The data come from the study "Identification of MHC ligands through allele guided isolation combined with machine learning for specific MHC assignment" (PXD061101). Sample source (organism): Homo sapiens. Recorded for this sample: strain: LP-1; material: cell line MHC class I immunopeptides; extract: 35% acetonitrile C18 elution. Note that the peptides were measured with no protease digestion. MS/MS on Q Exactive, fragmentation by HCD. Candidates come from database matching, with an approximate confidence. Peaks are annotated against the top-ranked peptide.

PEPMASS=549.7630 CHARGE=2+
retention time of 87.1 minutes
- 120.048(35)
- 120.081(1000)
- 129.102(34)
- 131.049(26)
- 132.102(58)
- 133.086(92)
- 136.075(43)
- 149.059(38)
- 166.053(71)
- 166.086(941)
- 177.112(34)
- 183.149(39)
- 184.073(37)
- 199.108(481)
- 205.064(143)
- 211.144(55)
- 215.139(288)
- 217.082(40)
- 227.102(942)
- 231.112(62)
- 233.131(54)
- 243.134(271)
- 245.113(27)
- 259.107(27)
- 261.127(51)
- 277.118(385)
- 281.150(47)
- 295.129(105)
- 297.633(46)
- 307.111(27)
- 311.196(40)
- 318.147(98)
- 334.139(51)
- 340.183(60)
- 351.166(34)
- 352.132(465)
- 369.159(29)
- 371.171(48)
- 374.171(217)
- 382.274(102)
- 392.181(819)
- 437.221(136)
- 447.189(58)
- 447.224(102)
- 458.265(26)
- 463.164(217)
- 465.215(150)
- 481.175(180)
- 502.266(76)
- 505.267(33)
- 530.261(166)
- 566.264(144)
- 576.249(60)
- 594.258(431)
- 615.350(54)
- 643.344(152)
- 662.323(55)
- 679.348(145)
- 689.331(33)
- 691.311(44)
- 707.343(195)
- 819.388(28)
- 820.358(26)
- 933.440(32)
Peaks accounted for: 120.081 imm. F | 166.086 y1 | 183.149 int(IP-CO) | 199.108 int(PE-CO) | 205.064 int(GM(+15.99)) | 211.144 int(IP) | 215.139 a2 | 227.102 int(PE) | 233.131 int(M(+15.99)I-CO) | 243.134 b2 | 261.127 int(M(+15.99)I) | 277.118 y2-H2O | 295.129 y2 | 318.147 int(GM(+15.99)I) | 334.139 int(EFG) | 352.132 int(FGM(+15.99)) | 374.171 y3-H2O | 392.181 y3 | 447.224 b4 | 465.215 int(FGM(+15.99)I) | 481.175 int(EFGM(+15.99)) | 505.267 y4 | 530.261 b5-CH4SO | 566.264 a5 | 576.249 b5-H2O | 594.258 b5 | 643.344 b6-CH4SO | 679.348 a6 | 689.331 b6-H2O | 691.311 y6-H2O | 707.343 b6 | 933.440 b8
Proposed sequence: IEFGM(+15.99)IPEF
Assignment confidence: near certain
Formula: C52H75N9O15S; Mass error: +1.0 ppm; Share of listed intensity explained: 83%; Bond coverage: 6 of 8; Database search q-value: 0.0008; Residues the ladder does not order: I1-E2, F3-G4